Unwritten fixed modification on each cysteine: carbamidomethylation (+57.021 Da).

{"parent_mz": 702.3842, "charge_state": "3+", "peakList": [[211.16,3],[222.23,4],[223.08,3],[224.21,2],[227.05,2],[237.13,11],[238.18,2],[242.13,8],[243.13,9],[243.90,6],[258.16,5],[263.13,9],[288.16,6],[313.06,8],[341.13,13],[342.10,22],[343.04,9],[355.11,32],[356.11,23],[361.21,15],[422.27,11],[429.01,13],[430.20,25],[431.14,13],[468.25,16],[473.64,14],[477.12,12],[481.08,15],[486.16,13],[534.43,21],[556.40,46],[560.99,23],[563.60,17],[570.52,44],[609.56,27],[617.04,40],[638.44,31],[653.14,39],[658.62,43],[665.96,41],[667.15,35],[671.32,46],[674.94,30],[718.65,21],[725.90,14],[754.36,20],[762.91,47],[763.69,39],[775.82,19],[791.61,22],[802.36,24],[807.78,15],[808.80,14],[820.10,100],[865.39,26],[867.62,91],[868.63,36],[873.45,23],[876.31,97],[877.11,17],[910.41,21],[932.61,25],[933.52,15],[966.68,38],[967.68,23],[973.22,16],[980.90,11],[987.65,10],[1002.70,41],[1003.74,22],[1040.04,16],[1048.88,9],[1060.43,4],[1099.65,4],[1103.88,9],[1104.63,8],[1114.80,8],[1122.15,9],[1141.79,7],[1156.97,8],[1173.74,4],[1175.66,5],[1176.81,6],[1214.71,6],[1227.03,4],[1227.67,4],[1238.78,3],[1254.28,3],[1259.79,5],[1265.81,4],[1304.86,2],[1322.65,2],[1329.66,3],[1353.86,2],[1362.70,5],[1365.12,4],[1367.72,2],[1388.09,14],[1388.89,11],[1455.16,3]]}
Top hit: (+42.01)-AQILLHGNLHVTIYEVDK, firm
PTMs: acetylation on the N-terminus; Molecular formula: C96H153N25O28; Precursor error: -0.4 ppm; Explained intensity: 35%; Bond coverage: 10 of 17; Neutral mass: 2104.131 Da; Residues whose order the peaks leave open: A1-Q2, H6-G7, N8-L9, T12-I13, Y14-E15, V16-K18
Annotation: b2 = 242.13, b3 = 355.11, y3 = 361.21, b4 = 468.25, b10^2 = 570.52, y5 = 653.14, y11^2 = 665.96, y13^2 = 762.91, y7 = 867.62, y7 13C = 868.63, b15^2 = 873.45, y15^2 = 876.31, y16^2 = 932.61, y8 = 966.68, y8 13C = 967.68, b9 = 1002.70, b9 13C = 1003.74, b11 = 1238.78

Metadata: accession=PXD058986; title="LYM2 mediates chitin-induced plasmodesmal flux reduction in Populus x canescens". Sample origin: Populus tremula x Populus alba. Conditions of this sample: strain: INRA 717-1B4; material: leaf; extract: chitin bead affinity pull-down, SDS-PAGE gel slice in-gel tryptic digest. Protease used: trypsin. The instrument in this experiment was LTQ Orbitrap Velos. Fragment masses are of low resolution, good to about 0.5 m/z.